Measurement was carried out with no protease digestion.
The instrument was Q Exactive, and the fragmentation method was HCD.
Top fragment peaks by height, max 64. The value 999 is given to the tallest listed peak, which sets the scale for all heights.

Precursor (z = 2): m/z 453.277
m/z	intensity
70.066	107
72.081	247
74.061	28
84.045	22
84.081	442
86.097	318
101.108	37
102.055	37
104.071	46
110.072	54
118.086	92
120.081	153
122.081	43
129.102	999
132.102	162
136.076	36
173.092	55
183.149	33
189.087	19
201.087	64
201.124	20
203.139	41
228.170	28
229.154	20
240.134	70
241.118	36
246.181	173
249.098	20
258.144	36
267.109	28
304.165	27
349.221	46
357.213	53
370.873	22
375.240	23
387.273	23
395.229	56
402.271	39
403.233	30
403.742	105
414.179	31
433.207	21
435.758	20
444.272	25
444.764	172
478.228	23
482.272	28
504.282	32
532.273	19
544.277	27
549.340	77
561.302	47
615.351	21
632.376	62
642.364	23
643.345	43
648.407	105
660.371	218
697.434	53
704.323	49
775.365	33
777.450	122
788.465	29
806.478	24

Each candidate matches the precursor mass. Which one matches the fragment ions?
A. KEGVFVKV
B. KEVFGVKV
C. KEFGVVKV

Answer: B, KEVFGVKV. Matches (b and y ions) = 8 for A, 12 for B and 8 for C.

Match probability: 99%
Matched peaks: 118.09 y1, 246.18 y2, 402.27 y4, 549.34 y5, 648.41 y6, 777.45 y7, 258.14 b2, 357.21 b3, 504.28 b4, 561.30 b5, 660.37 b6, 788.47 b7, 228.17 y2-H2O, 229.15 y2-NH3, 240.13 b2-H2O, 241.12 b2-NH3, 544.28 b5-NH3, 642.36 b6-H2O, 643.35 b6-NH3, 101.11 a1, 632.38 a6, 444.27 precursor-H2O 2+, 444.76 precursor-NH3 2+, 304.17 VFG internal, 403.23 VFGV internal, 433.21 EVFG internal, 72.08 immonium V, 84.05 immonium E-H2O, 84.08 immonium K-NH3, 102.06 immonium E, 120.08 immonium F